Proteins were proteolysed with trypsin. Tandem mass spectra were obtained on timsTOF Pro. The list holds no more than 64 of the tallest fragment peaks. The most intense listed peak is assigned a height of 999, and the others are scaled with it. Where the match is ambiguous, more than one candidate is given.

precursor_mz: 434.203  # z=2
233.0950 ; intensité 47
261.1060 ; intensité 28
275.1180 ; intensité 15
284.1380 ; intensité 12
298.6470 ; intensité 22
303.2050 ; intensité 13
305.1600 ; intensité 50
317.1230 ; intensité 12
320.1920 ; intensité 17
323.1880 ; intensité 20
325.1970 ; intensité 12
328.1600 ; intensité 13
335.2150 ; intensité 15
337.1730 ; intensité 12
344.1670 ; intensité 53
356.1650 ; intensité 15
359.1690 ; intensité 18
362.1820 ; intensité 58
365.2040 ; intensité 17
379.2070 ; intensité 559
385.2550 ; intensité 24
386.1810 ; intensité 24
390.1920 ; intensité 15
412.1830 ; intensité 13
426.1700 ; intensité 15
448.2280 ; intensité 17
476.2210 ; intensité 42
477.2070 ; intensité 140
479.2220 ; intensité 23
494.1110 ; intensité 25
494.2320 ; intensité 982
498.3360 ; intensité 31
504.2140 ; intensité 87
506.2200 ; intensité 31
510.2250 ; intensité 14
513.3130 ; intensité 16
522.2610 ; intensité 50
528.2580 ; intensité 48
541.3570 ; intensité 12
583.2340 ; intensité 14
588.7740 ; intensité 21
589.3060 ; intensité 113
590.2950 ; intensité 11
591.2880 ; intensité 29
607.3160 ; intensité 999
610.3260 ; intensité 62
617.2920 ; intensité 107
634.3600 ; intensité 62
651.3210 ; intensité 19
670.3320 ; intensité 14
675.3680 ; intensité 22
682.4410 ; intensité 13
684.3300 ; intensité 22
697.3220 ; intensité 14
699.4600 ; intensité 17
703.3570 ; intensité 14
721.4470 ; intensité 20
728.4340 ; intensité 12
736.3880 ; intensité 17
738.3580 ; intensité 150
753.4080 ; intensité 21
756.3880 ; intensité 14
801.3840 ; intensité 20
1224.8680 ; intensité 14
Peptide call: EMLDGFR (confidence 0.99)
Modified residues: none
Formula: C37H58N10O12S
Calculated monoisotopic mass: 866.3956 Da
Share of listed intensity explained: 71%
Marked peaks:
233.0950 ; intensité 47 a2
261.1060 ; intensité 28 ?
275.1180 ; intensité 15 ?
284.1380 ; intensité 12 ?
298.6470 ; intensité 22 ?
303.2050 ; intensité 13 ?
305.1600 ; intensité 50 y2-17
317.1230 ; intensité 12 ?
320.1920 ; intensité 17 ?
323.1880 ; intensité 20 ?
325.1970 ; intensité 12 ?
328.1600 ; intensité 13 ?
335.2150 ; intensité 15 ?
337.1730 ; intensité 12 ?
344.1670 ; intensité 53 ?
356.1650 ; intensité 15 b3-18
359.1690 ; intensité 18 ?
362.1820 ; intensité 58 y3-17
365.2040 ; intensité 17 ?
379.2070 ; intensité 559 y3
385.2550 ; intensité 24 ?
386.1810 ; intensité 24 ?
390.1920 ; intensité 15 ?
412.1830 ; intensité 13 ?
426.1700 ; intensité 15 ?
448.2280 ; intensité 17 ?
476.2210 ; intensité 42 y4-18
477.2070 ; intensité 140 y4-17
479.2220 ; intensité 23 ?
494.1110 ; intensité 25 ?
494.2320 ; intensité 982 y4
498.3360 ; intensité 31 ?
504.2140 ; intensité 87 ?
506.2200 ; intensité 31 ?
510.2250 ; intensité 14 ?
513.3130 ; intensité 16 ?
522.2610 ; intensité 50 ?
528.2580 ; intensité 48 ?
541.3570 ; intensité 12 ?
583.2340 ; intensité 14 ?
588.7740 ; intensité 21 ?
589.3060 ; intensité 113 y5-18
590.2950 ; intensité 11 y5-17
591.2880 ; intensité 29 ?
607.3160 ; intensité 999 y5
610.3260 ; intensité 62 ?
617.2920 ; intensité 107 ?
634.3600 ; intensité 62 ?
651.3210 ; intensité 19 ?
670.3320 ; intensité 14 ?
675.3680 ; intensité 22 ?
682.4410 ; intensité 13 ?
684.3300 ; intensité 22 ?
697.3220 ; intensité 14 ?
699.4600 ; intensité 17 ?
703.3570 ; intensité 14 ?
721.4470 ; intensité 20 ?
728.4340 ; intensité 12 ?
736.3880 ; intensité 17 ?
738.3580 ; intensité 150 y6
753.4080 ; intensité 21 ?
756.3880 ; intensité 14 ?
801.3840 ; intensité 20 ?
1224.8680 ; intensité 14 ?